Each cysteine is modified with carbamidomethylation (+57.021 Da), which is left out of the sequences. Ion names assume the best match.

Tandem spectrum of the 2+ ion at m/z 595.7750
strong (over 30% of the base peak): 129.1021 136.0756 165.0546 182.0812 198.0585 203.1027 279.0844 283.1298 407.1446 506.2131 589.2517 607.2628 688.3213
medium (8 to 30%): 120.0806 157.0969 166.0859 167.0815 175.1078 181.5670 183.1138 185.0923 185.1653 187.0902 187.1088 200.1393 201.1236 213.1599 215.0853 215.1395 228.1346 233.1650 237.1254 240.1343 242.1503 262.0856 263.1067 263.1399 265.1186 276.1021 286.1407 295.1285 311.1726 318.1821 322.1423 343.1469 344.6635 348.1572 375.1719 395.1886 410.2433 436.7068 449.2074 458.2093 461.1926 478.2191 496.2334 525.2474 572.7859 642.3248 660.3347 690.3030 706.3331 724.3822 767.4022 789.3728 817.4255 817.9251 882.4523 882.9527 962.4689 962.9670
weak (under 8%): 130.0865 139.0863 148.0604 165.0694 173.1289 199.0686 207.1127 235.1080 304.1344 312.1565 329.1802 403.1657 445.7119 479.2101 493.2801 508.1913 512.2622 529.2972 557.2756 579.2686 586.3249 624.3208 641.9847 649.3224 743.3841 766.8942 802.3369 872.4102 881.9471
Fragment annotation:
136.0756,imm. Y
182.0812,y1+
215.0853,b2-CH4SO+
265.1186,y2-H2O+
279.0844,b2+
283.1298,y2+
343.1469,b3-CH4SO+
407.1446,b3+
478.2191,a4+
506.2131,b4+
579.2686,a5+
589.2517,b5-H2O+
607.2628,b5+
688.3213,b6-H2O+
706.3331,b6+
743.3841,b7-CH4SO+
789.3728,b7-H2O+
Best candidate: M[Oxidation]MQVTVTTTY, 70% / MM[Oxidation]QVTVTTTY, 30%
Species: Homo sapiens

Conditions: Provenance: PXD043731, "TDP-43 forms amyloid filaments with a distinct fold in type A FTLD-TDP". Species sampled: Homo sapiens. The study determines cryo-EM structures of assembled TDP-43 filaments from prefrontal cortex of individuals with type A FTLD-TDP. Mass spectrometry of the sarkosyl-insoluble, pronase-treated filament fraction was used to identify post-translational modifications of assembled TDP-43. The two runs are STAGE-tip fractions of chymotryptic digests; there is no control group. Protease for the digest: chymotrypsin. Acquired on Orbitrap Eclipse with HCD.